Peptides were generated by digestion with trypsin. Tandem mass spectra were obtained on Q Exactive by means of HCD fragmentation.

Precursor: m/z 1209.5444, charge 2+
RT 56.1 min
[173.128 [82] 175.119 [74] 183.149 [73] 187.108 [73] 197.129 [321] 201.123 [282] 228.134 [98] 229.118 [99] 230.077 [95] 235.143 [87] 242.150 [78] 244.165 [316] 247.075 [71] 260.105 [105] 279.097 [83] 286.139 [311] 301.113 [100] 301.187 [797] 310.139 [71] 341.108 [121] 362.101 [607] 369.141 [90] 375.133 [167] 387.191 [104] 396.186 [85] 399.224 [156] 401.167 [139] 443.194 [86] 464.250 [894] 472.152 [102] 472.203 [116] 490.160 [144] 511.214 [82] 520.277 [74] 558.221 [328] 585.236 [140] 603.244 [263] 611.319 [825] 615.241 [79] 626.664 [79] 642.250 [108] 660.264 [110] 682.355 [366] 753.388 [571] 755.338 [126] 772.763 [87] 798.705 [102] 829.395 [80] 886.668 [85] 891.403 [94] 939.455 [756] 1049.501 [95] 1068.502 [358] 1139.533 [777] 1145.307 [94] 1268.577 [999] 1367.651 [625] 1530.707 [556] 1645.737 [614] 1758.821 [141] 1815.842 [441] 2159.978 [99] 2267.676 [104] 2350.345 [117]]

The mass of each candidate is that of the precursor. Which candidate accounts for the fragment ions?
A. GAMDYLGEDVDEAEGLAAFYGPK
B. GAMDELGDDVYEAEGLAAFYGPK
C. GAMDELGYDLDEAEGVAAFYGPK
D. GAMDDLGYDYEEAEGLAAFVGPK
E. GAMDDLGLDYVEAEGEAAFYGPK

E; GAMDDLGLDYVEAEGEAAFYGPK. Matched ions (b and y): 9 for A, 8 for B, 8 for C, 9 for D and 20 for E.

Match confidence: 99%
Interpreted peaks:
- 201.123: int DL-CO
- 229.118: int DL
- 244.165: y2
- 247.075: int MD
- 260.105: b3
- 279.097: int DY
- 286.139: int DLG
- 301.187: y3
- 362.101: int MDD
- 375.133: b4
- 399.224: int DLGL
- 401.167: int DDLG
- 464.250: y4
- 472.152: b5-H2O
- 490.160: b5
- 585.236: b6-H2O
- 603.244: b6
- 611.319: y5
- 642.250: b7-H2O
- 660.264: b7
- 682.355: y6
- 753.388: y7
- 755.338: b8-H2O
- 939.455: y9
- 1068.502: y10
- 1139.533: y11
- 1268.577: y12
- 1367.651: y13
- 1530.707: y14
- 1645.737: y15
- 1758.821: y16
- 1815.842: y17